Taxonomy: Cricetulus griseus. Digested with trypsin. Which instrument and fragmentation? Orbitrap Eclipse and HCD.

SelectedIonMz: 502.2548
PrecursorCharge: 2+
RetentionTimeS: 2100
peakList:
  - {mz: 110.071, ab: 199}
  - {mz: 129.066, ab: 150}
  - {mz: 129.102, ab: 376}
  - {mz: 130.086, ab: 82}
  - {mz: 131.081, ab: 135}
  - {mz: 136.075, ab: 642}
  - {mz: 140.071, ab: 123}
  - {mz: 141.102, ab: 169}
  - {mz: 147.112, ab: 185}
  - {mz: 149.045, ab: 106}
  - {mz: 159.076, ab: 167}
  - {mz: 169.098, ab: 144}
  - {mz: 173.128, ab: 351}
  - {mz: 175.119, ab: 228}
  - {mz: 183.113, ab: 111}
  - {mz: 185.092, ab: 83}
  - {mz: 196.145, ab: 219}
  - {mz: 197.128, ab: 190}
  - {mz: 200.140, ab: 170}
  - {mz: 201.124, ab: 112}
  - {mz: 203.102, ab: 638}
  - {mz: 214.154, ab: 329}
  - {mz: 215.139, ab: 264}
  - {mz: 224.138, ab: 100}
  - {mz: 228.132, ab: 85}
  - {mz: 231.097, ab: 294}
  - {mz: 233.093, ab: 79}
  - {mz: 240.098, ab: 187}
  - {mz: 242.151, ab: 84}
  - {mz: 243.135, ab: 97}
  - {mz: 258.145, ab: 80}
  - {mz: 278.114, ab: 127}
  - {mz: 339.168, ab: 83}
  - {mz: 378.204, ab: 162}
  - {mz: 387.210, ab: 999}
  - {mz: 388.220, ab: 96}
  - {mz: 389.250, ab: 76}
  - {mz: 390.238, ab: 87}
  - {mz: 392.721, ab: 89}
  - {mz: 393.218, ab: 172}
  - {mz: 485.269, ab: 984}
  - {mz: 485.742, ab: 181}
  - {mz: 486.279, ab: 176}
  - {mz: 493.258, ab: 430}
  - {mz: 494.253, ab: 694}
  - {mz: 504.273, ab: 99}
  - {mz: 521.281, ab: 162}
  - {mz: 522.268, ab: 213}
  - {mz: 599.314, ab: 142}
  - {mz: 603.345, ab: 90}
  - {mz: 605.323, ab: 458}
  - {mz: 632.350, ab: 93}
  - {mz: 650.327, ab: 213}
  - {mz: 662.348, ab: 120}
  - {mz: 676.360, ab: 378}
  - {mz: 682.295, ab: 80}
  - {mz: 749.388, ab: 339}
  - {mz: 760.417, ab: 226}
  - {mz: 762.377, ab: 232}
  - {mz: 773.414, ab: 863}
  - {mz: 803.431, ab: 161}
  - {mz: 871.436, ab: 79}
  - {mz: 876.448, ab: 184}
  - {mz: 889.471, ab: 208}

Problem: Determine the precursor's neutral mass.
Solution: Using (m/z − 1.00728) × 2, the mass is 1002.495 Da.

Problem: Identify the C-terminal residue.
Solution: Arginine, written R.

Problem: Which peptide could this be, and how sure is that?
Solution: TEPATDLTR
Confidence: near certain, 99%

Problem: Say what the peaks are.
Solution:
175.12	y1
203.10	a2
231.10	b2
378.20	y7-H2O++
387.21	y7++
389.25	y3
504.27	y4
605.32	y5
676.36	y6
773.41	y7
Apparently also in the isolation window: QIYNPPSGK (2+, m/z 502.26): y1 147.11, b2 242.15, y4 388.22, y5 485.27, y6 599.31, y7 762.38